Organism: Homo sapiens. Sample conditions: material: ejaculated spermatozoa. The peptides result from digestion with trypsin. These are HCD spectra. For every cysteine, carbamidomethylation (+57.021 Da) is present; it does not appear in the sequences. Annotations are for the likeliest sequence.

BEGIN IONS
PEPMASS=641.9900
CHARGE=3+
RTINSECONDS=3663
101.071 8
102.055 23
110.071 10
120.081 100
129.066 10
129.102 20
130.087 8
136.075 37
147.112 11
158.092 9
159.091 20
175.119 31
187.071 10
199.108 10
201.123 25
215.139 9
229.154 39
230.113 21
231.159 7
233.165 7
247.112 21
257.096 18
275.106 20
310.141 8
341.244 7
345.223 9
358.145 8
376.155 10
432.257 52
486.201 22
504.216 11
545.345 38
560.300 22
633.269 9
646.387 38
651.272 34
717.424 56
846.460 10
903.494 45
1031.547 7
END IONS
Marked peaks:
175.12,y1
345.22,y3
432.26,y4
545.35,y5
646.39,y6
717.42,y7
846.46,y8
903.49,y9
1031.55,y10
275.11,b2
376.16,b3
504.22,b4
651.27,b5
158.09,y1-NH3
257.10,b2-H2O
358.15,b3-H2O
486.20,b4-H2O
633.27,b5-H2O
247.11,a2
187.07,internal GE
201.12,internal LS
215.14,internal TL
230.11,internal TQ
101.07,immonium Q
102.06,immonium E
120.08,immonium F
Possible sequences:
1. (+42.01)-TMTQFLEQGEATLSVAR, 0.99
PTMs: acetylation on the N-terminus
Monoisotopic mass: 1922.9408 Da
Bond coverage: 13 of 16